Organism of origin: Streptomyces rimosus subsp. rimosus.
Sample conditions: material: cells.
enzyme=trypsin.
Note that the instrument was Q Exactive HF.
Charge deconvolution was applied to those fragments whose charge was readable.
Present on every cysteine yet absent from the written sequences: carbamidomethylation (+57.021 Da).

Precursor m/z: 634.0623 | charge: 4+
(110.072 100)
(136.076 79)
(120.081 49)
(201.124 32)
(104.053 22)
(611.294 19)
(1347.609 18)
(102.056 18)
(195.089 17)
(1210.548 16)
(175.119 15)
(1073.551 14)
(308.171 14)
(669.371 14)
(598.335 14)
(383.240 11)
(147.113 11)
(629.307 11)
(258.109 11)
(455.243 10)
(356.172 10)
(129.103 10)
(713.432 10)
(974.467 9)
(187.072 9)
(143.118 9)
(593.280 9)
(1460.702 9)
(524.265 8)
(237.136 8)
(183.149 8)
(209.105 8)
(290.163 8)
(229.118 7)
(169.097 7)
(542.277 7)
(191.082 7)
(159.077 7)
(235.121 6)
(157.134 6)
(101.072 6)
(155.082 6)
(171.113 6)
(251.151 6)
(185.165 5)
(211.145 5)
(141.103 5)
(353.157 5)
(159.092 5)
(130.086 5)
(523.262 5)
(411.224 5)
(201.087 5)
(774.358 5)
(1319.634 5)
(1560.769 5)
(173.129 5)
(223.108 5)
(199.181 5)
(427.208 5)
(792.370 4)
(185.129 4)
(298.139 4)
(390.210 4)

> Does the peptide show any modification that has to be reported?
Negative.

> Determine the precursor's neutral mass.
From (m/z − 1.00728) × 4 we get 2532.220 Da.

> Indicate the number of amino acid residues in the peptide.
23 residues in total.

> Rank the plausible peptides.
HGLFSSYEAFAHIVSSMASQHVK (99%)

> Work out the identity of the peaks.
Imm-Q = 101.072, Imm-E = 102.056, Imm-M = 104.053, Imm-H = 110.072, Imm-F = 120.081, y(1)-H2O = 129.103, y(1)-NH3 = 130.086, Imm-Y = 136.076, internal GL-CO = 143.118, y(1) = 147.113, internal AS = 159.077, internal GL = 171.113, b(2) = 195.089, internal EA = 201.087, internal AH = 209.105, internal HV = 237.136, internal HI = 251.151, b(3)-H2O = 290.163, b(3) = 308.171, internal SQH = 353.157, internal FAH = 356.172, y(3) = 383.240, internal AFAH = 427.208, b(4) = 455.243, b(5)-H2O = 524.265, b(5) = 542.277, y(5) = 598.335, b(6)-H2O = 611.294, b(6) = 629.307, y(6) = 669.371, b(7)-H2O = 774.358, b(7) = 792.370, y(9) = 974.467, y(10) = 1073.551, b(11) = 1210.548, b(12) = 1347.609, b(13) = 1460.702

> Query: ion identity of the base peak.
The m/z 110.072 peak is Imm-H, meaning the immonium ion of histidine.

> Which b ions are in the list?
b2, b3, b4, b5, b6, b7, b11, b12 and b13.